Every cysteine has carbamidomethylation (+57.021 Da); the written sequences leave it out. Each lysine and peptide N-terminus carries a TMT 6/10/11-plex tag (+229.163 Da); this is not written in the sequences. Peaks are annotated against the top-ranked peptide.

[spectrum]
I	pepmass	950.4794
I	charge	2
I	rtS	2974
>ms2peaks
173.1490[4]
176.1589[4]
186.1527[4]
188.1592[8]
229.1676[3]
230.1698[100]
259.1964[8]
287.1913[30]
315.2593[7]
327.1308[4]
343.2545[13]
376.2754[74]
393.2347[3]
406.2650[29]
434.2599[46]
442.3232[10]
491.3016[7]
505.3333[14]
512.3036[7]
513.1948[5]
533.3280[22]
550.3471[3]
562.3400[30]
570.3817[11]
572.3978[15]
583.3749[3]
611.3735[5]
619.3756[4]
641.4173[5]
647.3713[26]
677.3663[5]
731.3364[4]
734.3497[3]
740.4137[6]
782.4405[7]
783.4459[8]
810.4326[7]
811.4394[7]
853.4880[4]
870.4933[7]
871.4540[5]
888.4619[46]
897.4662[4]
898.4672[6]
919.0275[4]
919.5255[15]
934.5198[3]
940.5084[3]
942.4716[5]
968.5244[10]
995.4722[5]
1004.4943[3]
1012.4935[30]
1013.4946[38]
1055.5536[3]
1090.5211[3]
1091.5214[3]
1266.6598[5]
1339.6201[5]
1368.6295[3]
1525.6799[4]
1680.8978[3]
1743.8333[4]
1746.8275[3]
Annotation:
376.2754: y(1)
491.3016: y(2)
562.3400: y(3)
677.3663: y(4)
888.4619: y(6)
1090.5211: y(8)
287.1913: b(1)
434.2599: b(2)
533.3280: b(3)
647.3713: b(4)
810.4326: b(5)
897.4662: b(6)
1012.4935: b(7)
995.4722: b(7)-17
259.1964: a(1)
406.2650: a(2)
505.3333: a(3)
619.3756: a(4)
782.4405: a(5)
327.1308: internal-DPN
513.1948: internal-PNDAD
230.1698: whole tag
1091.5214: y(8)+i
Proposed peptide: GFVNYSDPNDADK [very strong]
PTMs: only the fixed ones; Molecular formula: C78[13C]8H128N18[15N]2O28; Monoisotopic mass: 1898.9416 Da; Explained intensity: 66%; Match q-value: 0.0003; Measured neutral mass: 1898.944 Da

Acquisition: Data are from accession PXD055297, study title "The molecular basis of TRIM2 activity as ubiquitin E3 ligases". The study's record names Homo sapiens and Mus musculus. Recorded for this sample: method: TMT isobaric labelling, high pH reversed-phase fractionation, nanoLC-MS/MS DDA; fraction: fraction 11. Digestion enzyme: trypsin. Precursor fragmentation: HCD.